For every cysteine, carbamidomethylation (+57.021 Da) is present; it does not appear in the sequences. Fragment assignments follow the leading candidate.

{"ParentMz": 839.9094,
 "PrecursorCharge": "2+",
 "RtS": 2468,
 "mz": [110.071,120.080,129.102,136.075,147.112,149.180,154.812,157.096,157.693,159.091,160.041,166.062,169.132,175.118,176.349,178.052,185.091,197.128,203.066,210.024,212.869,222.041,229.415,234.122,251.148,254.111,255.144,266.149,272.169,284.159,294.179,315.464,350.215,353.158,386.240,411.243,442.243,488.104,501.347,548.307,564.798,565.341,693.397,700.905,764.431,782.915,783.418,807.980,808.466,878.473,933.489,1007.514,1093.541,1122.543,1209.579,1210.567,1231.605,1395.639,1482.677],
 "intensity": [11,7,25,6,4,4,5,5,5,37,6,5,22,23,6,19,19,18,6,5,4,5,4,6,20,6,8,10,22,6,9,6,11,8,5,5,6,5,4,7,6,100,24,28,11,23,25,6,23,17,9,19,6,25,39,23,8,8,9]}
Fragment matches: y5 565.341, y11 1209.579, imm. W 159.091, y10 1122.543, y6 693.397, y1 175.118, a2 169.132, y2 272.169, y9 1007.514, int PS 185.091, b2 197.128, y8 878.473, y7 764.431, b3-H2O 266.149, y13 1482.677, int PPV 294.179, y12 1395.639, y2-NH3 255.144, y5-NH3 548.307, int SD 203.066, b3 284.159, int PS-CO 157.096
Possible identities: {"VPSWSDENAQPPVPR": "confident"}
PTMs: none | Calculated monoisotopic mass: 1677.8111 Da | Matched intensity: 55% | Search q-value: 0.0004 | From protein: histidine kinase (cvnA1, O86525) | Order taken from the database: V1-P2, P11-V13

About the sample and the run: Biological source: Streptomyces coelicolor A3(2). Experimental condition: strain: A3(2); material: 70S ribosome fraction; genotype: wblC deletion mutant; treatment: tetracycline; dose: 0.25 µg/ml; time: 2 h. Proteins were cut into peptides with trypsin. Peptides were fragmented with HCD and the spectra were recorded on Q Exactive.